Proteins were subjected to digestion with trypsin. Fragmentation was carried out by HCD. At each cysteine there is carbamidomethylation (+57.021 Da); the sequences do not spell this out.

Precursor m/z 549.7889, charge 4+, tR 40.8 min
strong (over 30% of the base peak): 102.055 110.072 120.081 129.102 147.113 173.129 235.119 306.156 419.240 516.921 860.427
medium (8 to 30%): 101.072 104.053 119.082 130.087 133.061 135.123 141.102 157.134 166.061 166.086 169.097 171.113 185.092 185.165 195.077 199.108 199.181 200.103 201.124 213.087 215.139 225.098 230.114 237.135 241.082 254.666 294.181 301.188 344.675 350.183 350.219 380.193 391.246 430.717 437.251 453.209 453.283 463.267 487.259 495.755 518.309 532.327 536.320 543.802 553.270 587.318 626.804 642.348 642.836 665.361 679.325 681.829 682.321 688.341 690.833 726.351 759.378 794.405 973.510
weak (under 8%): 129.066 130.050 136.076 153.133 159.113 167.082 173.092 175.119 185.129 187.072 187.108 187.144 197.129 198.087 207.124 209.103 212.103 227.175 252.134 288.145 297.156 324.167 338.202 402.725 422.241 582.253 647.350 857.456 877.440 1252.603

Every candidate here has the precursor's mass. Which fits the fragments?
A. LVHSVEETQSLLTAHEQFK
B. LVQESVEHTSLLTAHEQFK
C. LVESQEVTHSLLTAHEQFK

LVHSVEETQSLLTAHEQFK, candidate A.

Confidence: 99%
What each peak is: imm. H (110.072) | b4-18 (419.240) | internal-VHS-18 (306.156) | y1-18 (129.102) | y7 (860.427) | imm. E (102.055) | imm. F (120.081) | y1 (147.113) | imm. Q (101.072) | b3 (350.219) | y1-17 (130.087) | y8^2 (487.259) | y10^2 (587.318) | b6 (665.361) | a2 (185.165) | y5 (688.341) | y7^2 (430.717) | y6 (759.378) | b5-18 (518.309) | y8 (973.510) | b4 (437.251) | y11-17^2 (642.836) | b7 (794.405) | y5^2 (344.675) | y2 (294.181) | internal-HSVE (453.209) | b5 (536.320) | y6^2 (380.193) | y9^2 (543.802) | y3 (422.241) | b8-18 (877.440) | internal-VHS (324.167) | b6-18 (647.350)